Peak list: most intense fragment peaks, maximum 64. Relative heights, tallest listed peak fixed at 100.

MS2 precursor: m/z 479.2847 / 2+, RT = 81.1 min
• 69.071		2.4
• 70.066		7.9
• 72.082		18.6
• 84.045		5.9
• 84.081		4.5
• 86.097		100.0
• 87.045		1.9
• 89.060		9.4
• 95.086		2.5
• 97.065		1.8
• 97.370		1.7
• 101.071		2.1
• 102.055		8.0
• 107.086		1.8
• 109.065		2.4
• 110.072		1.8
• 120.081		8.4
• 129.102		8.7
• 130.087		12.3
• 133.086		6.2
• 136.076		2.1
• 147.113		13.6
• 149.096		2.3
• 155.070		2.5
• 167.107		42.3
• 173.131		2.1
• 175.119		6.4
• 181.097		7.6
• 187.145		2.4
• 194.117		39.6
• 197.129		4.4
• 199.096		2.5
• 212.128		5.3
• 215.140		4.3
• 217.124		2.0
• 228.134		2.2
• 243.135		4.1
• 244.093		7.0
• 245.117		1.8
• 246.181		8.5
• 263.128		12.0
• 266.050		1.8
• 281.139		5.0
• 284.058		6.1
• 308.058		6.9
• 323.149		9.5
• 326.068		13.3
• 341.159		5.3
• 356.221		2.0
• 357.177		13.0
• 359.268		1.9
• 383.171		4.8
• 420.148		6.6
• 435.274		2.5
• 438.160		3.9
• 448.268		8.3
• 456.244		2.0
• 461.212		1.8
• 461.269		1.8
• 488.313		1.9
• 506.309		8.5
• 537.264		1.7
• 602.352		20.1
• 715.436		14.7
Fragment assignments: Imm-L/I at 86.097 | y5 at 602.352 | Imm-V at 72.082 | y6 at 715.436 | y1 at 147.113 | int INE at 357.177 | y1-NH3 at 130.087 | y1-H2O at 129.102 | y2 at 246.181 | a1 at 102.055 | Imm-E-H2O at 84.045 | Imm-K-NH3 at 84.081 | a2 at 215.140 | b2 at 243.135 | b3 at 356.221 | int NELV at 456.244 | y3 at 359.268 | y4 at 488.313
Match: [Formyl]-TLINELVK 75%

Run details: Organisms in this study: Homo sapiens and Mus musculus. Sample details: strain: hiPSC-derived induced neurons; material: induced neurons; time: 3 weeks; extract: postsynaptic density fraction. Digest: trypsin. Setup: Q Exactive, HCD.